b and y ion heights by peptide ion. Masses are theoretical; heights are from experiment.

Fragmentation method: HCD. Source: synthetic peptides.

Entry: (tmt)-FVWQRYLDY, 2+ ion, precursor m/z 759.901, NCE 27
297.108 | 20 y2
377.239 | 60 b1
473.777 | 60 b5^2
476.307 | 60 b2
555.308 | 20 b6^2
611.850 | 80 b7^2
662.386 | 30 b3
669.364 | 1000 b8^2
729.357 | 10 y5
790.445 | 20 b4
857.415 | 10 y6
1043.495 | 40 y7
1142.563 | 50 y8

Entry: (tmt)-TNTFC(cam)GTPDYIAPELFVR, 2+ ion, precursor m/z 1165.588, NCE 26
175.119 | 273 y1
274.187 | 61 y2
331.218 | 227 b1
421.256 | 167 y3
445.261 | 182 b2
534.340 | 394 y4
546.308 | 212 b3
693.377 | 424 b4
760.435 | 500 y6
831.472 | 409 y7
853.408 | 318 b5
910.429 | 167 b6
944.556 | 136 y8
1011.477 | 682 b7
1107.620 | 1000 y9
1223.556 | 849 b9
1319.699 | 561 y11
1477.769 | 91 y13
1499.704 | 212 b11
1570.741 | 167 b12
1637.799 | 76 y14

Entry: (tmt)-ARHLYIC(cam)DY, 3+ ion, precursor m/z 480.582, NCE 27
182.081 | 130 y1
297.108 | 50 y2
354.229 | 30 b4^2
435.761 | 250 b5^2
457.139 | 10 y3
492.303 | 310 b6^2
572.318 | 180 b7^2
629.832 | 1000 b8^2
870.515 | 20 b5

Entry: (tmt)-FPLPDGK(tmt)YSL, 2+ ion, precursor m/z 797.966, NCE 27
377.239 | 1000 b1
474.291 | 30 b2
504.782 | 100 y7^2
587.375 | 190 b3
607.371 | 60 b7^2
609.850 | 130 y9^2
688.903 | 130 b8^2
732.419 | 80 b9^2
796.477 | 350 y5
799.455 | 340 b5
1008.556 | 170 y7
1121.640 | 20 y8
1218.693 | 400 y9

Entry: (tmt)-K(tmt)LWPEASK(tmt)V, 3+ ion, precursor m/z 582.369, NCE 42
294.218 | 700 b1^2
350.760 | 1000 b2^2
443.799 | 740 b3^2
475.344 | 250 y2
556.847 | 280 b5^2
562.376 | 290 y3
587.428 | 410 b1
592.366 | 90 b6^2
633.413 | 450 y4
700.512 | 260 b2
762.456 | 290 y5
859.509 | 970 y6
886.591 | 150 b3
1045.588 | 90 y7
1112.687 | 50 b5
1158.672 | 60 y8

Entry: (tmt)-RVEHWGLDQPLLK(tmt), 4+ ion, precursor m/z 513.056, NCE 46
307.695 | 130 b3^2
332.186 | 60 b6^3
376.224 | 240 b4^2
376.276 | 920 y1
408.223 | 90 b8^3
469.264 | 120 b5^2
489.360 | 1000 y2
497.775 | 690 b6^2
554.317 | 140 b7^2
555.317 | 20 y12^3
602.444 | 160 y3
611.830 | 780 b8^2
614.382 | 130 b3
675.859 | 180 b9^2
699.497 | 90 y4
751.441 | 150 b4
994.542 | 20 b6

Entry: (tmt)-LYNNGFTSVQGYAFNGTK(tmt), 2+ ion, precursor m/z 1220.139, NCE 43
343.254 | 1000 b1
376.276 | 460 y1
477.323 | 170 y2
506.318 | 410 b2
534.345 | 360 y3
620.361 | 330 b3
648.388 | 260 y4
734.403 | 270 b4
791.425 | 260 b5
795.456 | 180 y5
866.493 | 100 y6
938.493 | 160 b6
1029.557 | 40 y7
1039.541 | 100 b7
1086.578 | 50 y8
1126.573 | 120 b8
1225.641 | 80 b9
1353.700 | 50 b10

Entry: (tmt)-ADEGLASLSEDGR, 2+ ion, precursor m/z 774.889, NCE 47
175.119 | 230 y1
232.140 | 1000 y2
301.207 | 130 b1
347.167 | 100 y3
416.234 | 400 b2
476.210 | 20 y4
545.277 | 160 b3
563.242 | 30 y5
602.298 | 460 b4
676.326 | 20 y6
715.382 | 280 b5
763.358 | 30 y7
786.419 | 140 b6
873.452 | 60 b7
1004.501 | 20 y10
1133.543 | 30 y11

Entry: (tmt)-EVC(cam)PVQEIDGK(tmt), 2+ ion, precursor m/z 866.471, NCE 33
359.213 | 520 b1
376.276 | 70 y1
433.297 | 1000 y2
458.281 | 390 b2
548.324 | 190 y3
557.819 | 20 y8^2
618.312 | 480 b3
637.834 | 30 y9^2
661.408 | 150 y4
715.365 | 40 b4
790.451 | 100 y5
814.433 | 130 b5
918.509 | 120 y6
942.492 | 90 b6
1017.578 | 30 y7
1071.534 | 100 b7
1114.631 | 250 y8
1184.618 | 30 b8
1274.661 | 90 y9
1299.645 | 130 b9
1356.667 | 10 b10
1373.730 | 50 y10